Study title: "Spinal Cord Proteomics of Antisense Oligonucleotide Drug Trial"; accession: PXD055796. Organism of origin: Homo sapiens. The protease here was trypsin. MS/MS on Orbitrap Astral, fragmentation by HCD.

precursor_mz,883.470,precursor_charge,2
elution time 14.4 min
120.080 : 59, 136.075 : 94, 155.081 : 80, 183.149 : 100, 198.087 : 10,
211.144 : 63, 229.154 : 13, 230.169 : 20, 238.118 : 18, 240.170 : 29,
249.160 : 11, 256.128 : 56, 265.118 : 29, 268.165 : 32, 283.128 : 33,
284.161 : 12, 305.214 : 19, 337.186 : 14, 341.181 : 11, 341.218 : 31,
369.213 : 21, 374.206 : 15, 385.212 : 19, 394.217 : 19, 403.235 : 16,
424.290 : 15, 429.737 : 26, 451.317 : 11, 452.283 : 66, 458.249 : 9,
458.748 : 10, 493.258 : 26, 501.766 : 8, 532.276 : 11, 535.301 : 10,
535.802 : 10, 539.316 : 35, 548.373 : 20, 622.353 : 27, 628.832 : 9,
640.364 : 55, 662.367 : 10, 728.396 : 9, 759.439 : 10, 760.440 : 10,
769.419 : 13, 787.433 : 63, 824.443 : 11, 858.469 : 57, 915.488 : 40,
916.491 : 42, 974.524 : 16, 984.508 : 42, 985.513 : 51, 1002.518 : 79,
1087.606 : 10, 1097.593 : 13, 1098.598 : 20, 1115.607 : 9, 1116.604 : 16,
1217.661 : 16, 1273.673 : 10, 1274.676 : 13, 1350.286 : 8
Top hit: (+304.21)-FSTFAGSITGPLYT
Certainty: high, 99%
Intensity explained: 74% | Bonds covered: 10 of 13 | From protein: Neurofilament medium polypeptide (NEFM, P07197) | Organism: Homo sapiens | Residues whose order the peaks leave open: T9-G10, P11-L12, Y13-T14
Identified fragments: [(120.080, "imm. F"), (136.075, "imm. Y"), (155.081, "int. GP"), (183.149, "int. PL-CO"), (211.144, "int. PL"), (238.118, "int. TGP-H2O"), (256.128, "int. TGP"), (265.118, "y2-H2O"), (268.165, "int. GPL"), (283.128, "y2"), (305.214, "cleaved tag"), (369.213, "int. ITGP"), (374.206, "int. PLY"), (424.290, "a1"), (452.283, "b1"), (532.276, "y5-H2O"), (539.316, "b2"), (622.353, "b3-H2O"), (640.364, "b3"), (759.439, "a4"), (769.419, "b4-H2O"), (787.433, "b4"), (858.469, "b5"), (915.488, "b6"), (916.491, "b6 isotope"), (974.524, "a7"), (984.508, "b7-H2O"), (985.513, "b7-H2O isotope"), (1002.518, "b7"), (1087.606, "a8"), (1097.593, "b8-H2O"), (1115.607, "b8"), (1273.673, "b10"), (1274.676, "b10 isotope")]